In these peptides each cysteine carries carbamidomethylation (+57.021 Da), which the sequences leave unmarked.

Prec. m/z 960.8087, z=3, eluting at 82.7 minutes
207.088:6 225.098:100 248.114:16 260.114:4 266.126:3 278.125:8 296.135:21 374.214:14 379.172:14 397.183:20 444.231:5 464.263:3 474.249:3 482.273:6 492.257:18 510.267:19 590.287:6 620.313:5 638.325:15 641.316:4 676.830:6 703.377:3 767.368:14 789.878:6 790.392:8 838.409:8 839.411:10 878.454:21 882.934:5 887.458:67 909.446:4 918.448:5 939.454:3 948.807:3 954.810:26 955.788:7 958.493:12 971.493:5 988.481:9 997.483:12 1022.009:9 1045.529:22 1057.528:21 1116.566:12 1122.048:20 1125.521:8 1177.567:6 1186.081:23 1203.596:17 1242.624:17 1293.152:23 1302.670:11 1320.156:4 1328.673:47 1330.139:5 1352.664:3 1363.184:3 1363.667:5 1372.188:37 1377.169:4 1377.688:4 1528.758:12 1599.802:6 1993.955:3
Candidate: HSATLQEATADRAPEVSASAPSLSEAQR, probability 0.99
PTMs: none
Elemental formula: C118H194N38O46
Mass error: +1.2 ppm
Matched intensity: 93%
Bond coverage: 21 of 27
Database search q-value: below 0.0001
Organism: Leishmania tarentolae
Precursor neutral mass: 2879.404 Da
Fragment matches:
m/z 207.088: b2-18
m/z 225.098: b2
m/z 278.125: b3-18
m/z 296.135: b3
m/z 374.214: y3
m/z 379.172: b4-18
m/z 397.183: b4
m/z 444.231: y8^2
m/z 482.273: a5
m/z 492.257: b5-18
m/z 510.267: b5
m/z 590.287: y5
m/z 620.313: b6-18
m/z 638.325: b6
m/z 641.316: b12^2
m/z 676.830: b13^2
m/z 703.377: y6
m/z 767.368: b7
m/z 789.878: b15^2
m/z 838.409: b8
m/z 839.411: b16^2
m/z 878.454: y17^2
m/z 882.934: b17^2
m/z 887.458: y8
m/z 909.446: b18-18^2
m/z 918.448: b18^2
m/z 939.454: b9
m/z 954.810: parent-18^3
m/z 958.493: y9
m/z 971.493: y19^2
m/z 988.481: b20-18^2
m/z 997.483: b20^2
m/z 1022.009: y20^2
m/z 1045.529: y10
m/z 1057.528: y21^2
m/z 1116.566: y11
m/z 1122.048: y22^2
m/z 1125.521: b11
m/z 1177.567: y23-17^2
m/z 1186.081: y23^2
m/z 1203.596: y12
m/z 1242.624: y24^2
m/z 1293.152: y25^2
m/z 1302.670: y13
m/z 1320.156: y26-17^2
m/z 1328.673: y26^2
m/z 1352.664: b13
m/z 1363.184: y27-18^2
m/z 1363.667: y27-17^2
m/z 1372.188: y27^2
m/z 1528.758: y15
m/z 1599.802: y16
m/z 1993.955: b20

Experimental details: The study covers Leishmania tarentolae and Trypanosoma cruzi cruzi. The digesting enzyme was trypsin. MS/MS on Q Exactive, fragmentation by HCD.